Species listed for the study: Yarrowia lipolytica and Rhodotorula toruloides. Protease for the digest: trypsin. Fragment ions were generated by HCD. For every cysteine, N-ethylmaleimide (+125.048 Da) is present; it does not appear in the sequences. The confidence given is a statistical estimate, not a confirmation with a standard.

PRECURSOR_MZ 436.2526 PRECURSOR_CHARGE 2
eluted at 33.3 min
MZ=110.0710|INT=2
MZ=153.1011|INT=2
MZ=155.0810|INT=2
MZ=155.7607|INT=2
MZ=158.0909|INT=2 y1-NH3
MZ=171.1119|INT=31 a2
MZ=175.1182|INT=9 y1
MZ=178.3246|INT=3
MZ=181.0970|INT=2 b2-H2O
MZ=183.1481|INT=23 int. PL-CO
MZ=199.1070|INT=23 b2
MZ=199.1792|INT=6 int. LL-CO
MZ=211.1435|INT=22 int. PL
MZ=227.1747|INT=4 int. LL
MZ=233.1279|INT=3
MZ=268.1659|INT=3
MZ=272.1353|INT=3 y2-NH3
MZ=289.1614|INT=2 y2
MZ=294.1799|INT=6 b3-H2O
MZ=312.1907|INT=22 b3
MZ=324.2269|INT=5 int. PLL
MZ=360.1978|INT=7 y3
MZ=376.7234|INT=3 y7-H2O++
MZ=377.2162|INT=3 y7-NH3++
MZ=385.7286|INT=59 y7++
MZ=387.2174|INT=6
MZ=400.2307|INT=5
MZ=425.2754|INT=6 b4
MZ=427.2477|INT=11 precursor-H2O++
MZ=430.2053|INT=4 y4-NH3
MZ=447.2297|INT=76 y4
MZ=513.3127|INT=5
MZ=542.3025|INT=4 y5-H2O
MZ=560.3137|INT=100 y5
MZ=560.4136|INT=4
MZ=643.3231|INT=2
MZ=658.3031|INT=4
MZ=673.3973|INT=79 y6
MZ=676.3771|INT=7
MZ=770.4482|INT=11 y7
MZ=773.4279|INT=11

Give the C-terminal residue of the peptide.
Arginine (R)

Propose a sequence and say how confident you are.
TPLLSANR
P(correct): 0.99

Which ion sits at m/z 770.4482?
m/z 770.4482 corresponds to y7, i.e. the last 7 residues (PLLSANR), charge 1+.